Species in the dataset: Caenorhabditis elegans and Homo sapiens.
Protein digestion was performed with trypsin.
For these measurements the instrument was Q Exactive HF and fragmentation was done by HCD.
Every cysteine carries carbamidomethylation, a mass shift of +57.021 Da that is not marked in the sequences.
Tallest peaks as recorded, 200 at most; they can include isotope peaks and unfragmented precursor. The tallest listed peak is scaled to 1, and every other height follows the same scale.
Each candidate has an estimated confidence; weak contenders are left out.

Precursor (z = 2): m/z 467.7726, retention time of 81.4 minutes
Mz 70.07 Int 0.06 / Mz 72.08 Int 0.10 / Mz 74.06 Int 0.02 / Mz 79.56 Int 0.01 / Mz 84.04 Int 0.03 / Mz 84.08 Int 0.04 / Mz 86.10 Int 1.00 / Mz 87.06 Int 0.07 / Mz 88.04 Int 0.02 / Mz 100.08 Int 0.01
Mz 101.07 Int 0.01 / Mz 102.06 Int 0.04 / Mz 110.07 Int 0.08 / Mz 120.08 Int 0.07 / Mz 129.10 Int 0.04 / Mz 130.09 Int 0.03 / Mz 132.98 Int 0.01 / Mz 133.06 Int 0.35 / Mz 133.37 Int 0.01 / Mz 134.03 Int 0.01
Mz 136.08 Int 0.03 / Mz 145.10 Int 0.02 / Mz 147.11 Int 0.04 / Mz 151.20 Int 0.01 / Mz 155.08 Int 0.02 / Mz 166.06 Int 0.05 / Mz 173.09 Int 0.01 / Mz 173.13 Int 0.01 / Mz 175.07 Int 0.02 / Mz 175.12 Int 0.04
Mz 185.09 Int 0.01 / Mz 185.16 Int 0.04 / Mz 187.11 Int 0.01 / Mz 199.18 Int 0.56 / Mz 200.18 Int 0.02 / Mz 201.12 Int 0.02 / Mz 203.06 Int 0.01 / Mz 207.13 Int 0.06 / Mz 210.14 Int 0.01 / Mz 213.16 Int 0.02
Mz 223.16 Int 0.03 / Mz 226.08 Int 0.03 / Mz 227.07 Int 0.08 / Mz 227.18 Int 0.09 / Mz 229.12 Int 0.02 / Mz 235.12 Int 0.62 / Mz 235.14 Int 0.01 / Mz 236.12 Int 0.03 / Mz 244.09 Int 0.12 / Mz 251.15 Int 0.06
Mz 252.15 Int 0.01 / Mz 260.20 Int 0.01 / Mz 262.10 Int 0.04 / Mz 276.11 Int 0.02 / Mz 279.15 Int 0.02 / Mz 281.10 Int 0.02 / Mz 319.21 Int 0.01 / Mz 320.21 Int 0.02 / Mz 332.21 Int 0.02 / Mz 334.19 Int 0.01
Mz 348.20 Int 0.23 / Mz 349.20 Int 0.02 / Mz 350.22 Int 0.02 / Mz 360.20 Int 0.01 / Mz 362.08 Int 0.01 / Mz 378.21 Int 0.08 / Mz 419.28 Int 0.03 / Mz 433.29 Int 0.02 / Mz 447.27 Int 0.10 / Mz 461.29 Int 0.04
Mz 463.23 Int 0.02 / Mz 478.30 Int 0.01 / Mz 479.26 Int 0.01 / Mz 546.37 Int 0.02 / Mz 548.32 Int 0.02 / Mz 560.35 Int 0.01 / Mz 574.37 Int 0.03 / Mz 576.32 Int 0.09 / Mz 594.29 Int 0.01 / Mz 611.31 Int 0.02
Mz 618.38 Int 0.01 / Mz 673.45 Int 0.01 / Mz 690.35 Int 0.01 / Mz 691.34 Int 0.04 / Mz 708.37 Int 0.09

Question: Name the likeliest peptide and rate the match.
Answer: LLPHIVEN (0.98)

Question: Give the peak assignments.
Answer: 86.10 Imm-L/I, 235.12 PH internal, 199.18 a2, 133.06 y1, 348.20 LPH internal, 244.09 y2-H2O, 447.27 PHIV internal, 72.08 Imm-V, 576.32 PHIVE internal, 708.37 y6, 227.18 b2, 110.07 Imm-H, 87.06 Imm-N, 251.15 HI internal, 70.07 Imm-P, 207.13 PH-CO internal, 262.10 y2, 461.29 b4, 185.16 IV-CO internal, 691.34 y6-NH3, 102.06 Imm-E, 223.16 HI-CO internal, 236.12 PH internal iso1, 574.37 b5, 84.04 Imm-E-H2O, 213.16 IV internal, 611.31 y5, 200.18 a2 iso1, 201.12 VE-CO internal, 350.22 HIV internal, 546.37 a5, 229.12 VE internal, 349.20 LPH internal iso1, 433.29 a4, 479.26 HIVE internal, 690.35 y6-H2O, 594.29 y5-NH3

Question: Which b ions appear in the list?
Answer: b2, b4 and b5.